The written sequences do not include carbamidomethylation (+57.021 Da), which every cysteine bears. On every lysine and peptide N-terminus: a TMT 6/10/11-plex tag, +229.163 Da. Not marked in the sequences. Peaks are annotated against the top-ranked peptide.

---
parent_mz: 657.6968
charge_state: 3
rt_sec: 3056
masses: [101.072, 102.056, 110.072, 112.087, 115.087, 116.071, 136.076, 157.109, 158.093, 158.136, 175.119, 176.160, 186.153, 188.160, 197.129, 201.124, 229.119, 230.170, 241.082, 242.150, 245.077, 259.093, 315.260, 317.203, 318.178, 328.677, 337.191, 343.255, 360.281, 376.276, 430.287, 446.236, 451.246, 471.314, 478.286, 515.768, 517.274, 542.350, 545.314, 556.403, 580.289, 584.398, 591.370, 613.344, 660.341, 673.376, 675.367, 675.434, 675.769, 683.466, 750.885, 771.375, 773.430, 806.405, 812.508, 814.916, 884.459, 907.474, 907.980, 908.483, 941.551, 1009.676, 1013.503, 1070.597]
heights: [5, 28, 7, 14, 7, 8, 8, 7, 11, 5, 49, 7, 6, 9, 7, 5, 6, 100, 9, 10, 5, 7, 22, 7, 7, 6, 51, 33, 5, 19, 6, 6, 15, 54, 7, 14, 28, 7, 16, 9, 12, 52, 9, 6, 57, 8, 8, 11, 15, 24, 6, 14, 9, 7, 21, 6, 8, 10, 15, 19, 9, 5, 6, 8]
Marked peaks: y1 175.12, y2 318.18, y3 446.24, y4 517.27, y5 673.38, y5^2 337.19, y7^2 451.25, y8^2 515.77, y9^2 580.29, y12^2 750.89, y13^2 814.92, b1 343.26, b2 471.31, b3 584.40, b4 683.47, b5 812.51, b6 941.55, b7 1070.60, y1-18 157.11, y1-17 158.09, y5-17^2 328.68, y6-17 771.38, y7-17 884.46, y8-17 1013.50, y13-17^2 806.41, a1 315.26, a3 556.40, VE-28 internal 201.12, VE internal 229.12, EE-18 internal 241.08, QL internal 242.15, EE internal 259.09, imm(Q) 101.07, imm(E) 102.06, imm(R-17) 112.09, cleaved tag 230.17
Best candidate: IQLVEEELDRAQE(+14.02)R
Conf.: 0.90
Next best: none found
Modifications: methylation on E13; Error: +2.5 ppm; Matched intensity: 69%; Cleavages seen: 12 of 13; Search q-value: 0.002; Measured neutral mass: 1970.069 Da; Stretches of unproven order: L8-D9

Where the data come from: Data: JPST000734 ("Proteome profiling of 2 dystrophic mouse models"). The sample derives from Mus musculus. The sample: strain: C57BL/6 background; material: tibialis anterior muscle; health: mixed: healthy and Duchenne muscular dystrophy models; time: 16 weeks of age; multiplexed genotypes: wild type, mdx, mdx52 (3 mice each); fraction: IEF fraction 60. Proteins were cut into peptides with trypsin. Mass spectrometer Q Exactive, fragmentation HCD.